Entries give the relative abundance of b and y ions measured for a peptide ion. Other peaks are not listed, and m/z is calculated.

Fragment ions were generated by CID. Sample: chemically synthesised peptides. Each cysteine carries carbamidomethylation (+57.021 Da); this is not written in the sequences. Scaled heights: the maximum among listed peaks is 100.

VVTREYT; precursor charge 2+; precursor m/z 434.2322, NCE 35
• 199.144   29.0 b2
• 283.129   3.0 y2
• 300.192   2.0 b3
• 374.703   15.0 b6(2+)
• 384.698   2.0 y6(2+)
• 412.171   5.0 y3
• 456.293   2.0 b4
• 568.273   4.0 y4
• 585.336   6.0 b5
• 669.320   100.0 y5
• 748.399   29.0 b6
• 768.389   4.0 y6

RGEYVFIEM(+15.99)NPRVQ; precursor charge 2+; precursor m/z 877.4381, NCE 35
• 343.172   12.9 b3
• 497.753   3.2 b8(2+)
• 499.299   32.3 y4
• 506.236   6.5 b4
• 605.304   16.1 b5
• 613.342   12.9 y5
• 676.819   3.2 b11(2+)
• 706.356   6.5 y11(2+)
• 752.373   16.1 b6
• 754.869   45.2 b12(2+)
• 760.377   41.9 y6
• 804.404   41.9 b13(2+)
• 865.457   12.9 b7
• 889.420   3.2 y7
• 994.499   100.0 b8
• 1141.535   9.7 b9
• 1149.572   6.5 y9
• 1248.641   3.2 y10
• 1255.578   32.3 b10
• 1411.704   16.1 y11
• 1597.768   9.7 y13

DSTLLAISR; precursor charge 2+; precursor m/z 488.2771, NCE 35
• 175.119   10.9 y1
• 203.066   4.3 b2
• 262.151   50.0 y2
• 304.114   8.7 b3
• 375.235   56.5 y3
• 387.248   10.9 y7(2+)
• 417.198   34.8 b4
• 446.272   100.0 y4
• 530.282   54.3 b5
• 559.356   95.7 y5
• 601.319   41.3 b6
• 672.440   23.9 y6
• 714.403   34.8 b7
• 773.488   17.4 y7
• 801.435   10.9 b8

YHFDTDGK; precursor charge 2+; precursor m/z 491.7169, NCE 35
• 204.134   22.0 y2
• 301.130   82.0 b2
• 319.161   3.0 y3
• 410.185   39.0 y7(2+)
• 420.209   31.0 y4
• 448.198   10.0 b3
• 535.236   9.0 y5
• 563.225   22.0 b4
• 664.273   8.0 b5
• 682.304   100.0 y6
• 779.299   35.0 b6
• 819.363   2.0 y7
• 836.321   3.0 b7

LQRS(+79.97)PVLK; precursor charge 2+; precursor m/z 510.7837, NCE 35
• 147.113   6.0 y1
• 242.150   15.0 b2
• 260.197   31.0 y2
• 312.162   1.0 y5(2+)
• 359.265   2.0 y3
• 381.189   6.0 b6(2+)
• 390.212   9.0 y6(2+)
• 398.251   8.0 b3
• 437.731   3.0 b7(2+)
• 454.242   9.0 y7(2+)
• 456.318   100.0 y4
• 565.249   36.0 b4
• 623.316   4.0 y5
• 761.371   39.0 b6
• 779.418   13.0 y6
• 874.455   44.0 b7